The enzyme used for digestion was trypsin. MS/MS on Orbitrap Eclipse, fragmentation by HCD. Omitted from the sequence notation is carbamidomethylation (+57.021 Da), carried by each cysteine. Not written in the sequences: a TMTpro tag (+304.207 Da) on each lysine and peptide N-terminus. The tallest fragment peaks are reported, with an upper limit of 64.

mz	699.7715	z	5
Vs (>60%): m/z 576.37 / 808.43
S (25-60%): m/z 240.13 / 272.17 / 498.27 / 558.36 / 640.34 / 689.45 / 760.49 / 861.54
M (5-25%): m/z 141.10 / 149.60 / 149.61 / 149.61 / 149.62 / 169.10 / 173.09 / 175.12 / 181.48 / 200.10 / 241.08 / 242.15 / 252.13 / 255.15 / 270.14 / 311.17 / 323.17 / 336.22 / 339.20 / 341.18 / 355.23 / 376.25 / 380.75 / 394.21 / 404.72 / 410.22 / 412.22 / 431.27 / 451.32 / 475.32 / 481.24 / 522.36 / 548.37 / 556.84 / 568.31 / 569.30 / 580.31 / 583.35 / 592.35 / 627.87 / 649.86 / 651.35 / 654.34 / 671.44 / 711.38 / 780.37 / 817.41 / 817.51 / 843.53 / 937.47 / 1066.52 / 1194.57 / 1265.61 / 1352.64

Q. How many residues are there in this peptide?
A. Number of residues: 34.

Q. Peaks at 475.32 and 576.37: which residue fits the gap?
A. Subtraction gives 101.05, which matches the residue mass of threonine (T) (101.05).

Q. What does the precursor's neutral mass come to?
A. (m/z − 1.00728) × 5 = 3493.821 Da.

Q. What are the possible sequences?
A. AVTIATPATAAPAAVSAATTTSAQEEPAAAPEPR
Confidence in the match: 99%

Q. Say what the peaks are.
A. 175.12 y1, 272.17 y2, 498.27 y4, 569.30 y5, 640.34 y6, 711.38 y7, 808.43 y8, 404.72 y8^2, 937.47 y9, 1066.52 y10, 1194.57 y11, 1265.61 y12, 1352.64 y13, 376.25 b1, 475.32 b2, 576.37 b3, 689.45 b4, 760.49 b5, 861.54 b6, 255.15 y2-17, 481.24 y4-17, 558.36 b3-18, 671.44 b4-18, 843.53 b6-18, 548.37 a3, 141.10 int PA-28, 169.10 int PA, 173.09 int AT, 200.10 int AQ, 240.13 int AAP, 242.15 int AAV, 252.13 int ATP-18, 270.14 int ATP, 311.17 int AAPA, 339.20 int PAAV, 341.18 int ATPA, 412.22 int PATAA

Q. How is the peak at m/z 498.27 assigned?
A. The ion observed at m/z 498.27 is y4. It represents the last 4 residues (PEPR), charge 1+.

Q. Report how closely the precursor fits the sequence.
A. -0.4 ppm, based on a calculated m/z of 699.7718.